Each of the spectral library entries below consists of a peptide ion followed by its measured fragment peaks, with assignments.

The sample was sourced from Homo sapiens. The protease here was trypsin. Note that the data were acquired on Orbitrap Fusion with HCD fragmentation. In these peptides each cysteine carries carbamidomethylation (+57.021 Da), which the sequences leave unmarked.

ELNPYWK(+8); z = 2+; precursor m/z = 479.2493
120.081=23;127.086=5;129.065=9;136.075=19 (Imm-Y);137.103=10;137.115=8 (y1-H2O);141.065=7;147.112=6;148.056=9;148.078=8
151.137=6;155.126=12 (y1);159.092=19 (Imm-W);159.113=9;173.128=9;178.053=5;185.164=6;187.144=6;197.128=93;210.026=33
211.009=13;211.108=5;215.139=76 (a2);225.123=18 (b2-H2O);228.135=5 (int. LN);233.129=24 (int. PY-CO);243.134=15 (b2);261.123=33 (int. PY);266.139=7;267.035=8
294.145=10;296.185=9;301.165=18 (y4 2+);306.167=7;320.156=13;320.664=7;322.157=6 (int. YW-CO);324.178=13 (y2-NH3);337.217=15;339.167=33 (b3-H2O)
341.160=19;341.206=72 (y2);341.666=8;350.150=13 (int. YW);375.165=21 (int. NPY);376.196=5;397.492=5;447.203=13 (int. PYW);498.285=6;504.270=27 (y3)
600.329=6;601.324=100 (y4);602.335=49;611.377=8;697.354=6;698.344=12 (y5-NH3);715.366=27 (y5);726.336=12;737.409=9;744.349=5
781.422=10;825.454=6;829.483=5;948.162=5
Match probability: 99%

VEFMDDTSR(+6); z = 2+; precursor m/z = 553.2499
120.081=15 (Imm-F);133.086=4;141.832=2;141.846=3;141.878=3;141.891=3;141.956=3;151.790=2;162.973=2;173.428=3
181.139=7 (y1);188.835=3;191.568=2;199.180=3;201.123=41 (a2);203.118=4;210.025=6;211.009=5;229.118=33 (b2);231.111=2
249.123=4;251.120=6;261.088=3;268.174=3 (y2);283.174=4;321.565=2;369.217=16 (y3);376.186=5 (b3);439.191=2 (y7 2+);442.209=2
484.244=19 (y4);497.154=3;537.276=3;599.272=36 (y5);730.313=40 (y6);823.457=4;876.379=3;877.381=100 (y7);988.428=5;1002.573=3
1006.423=21 (y8)
Match probability: 99%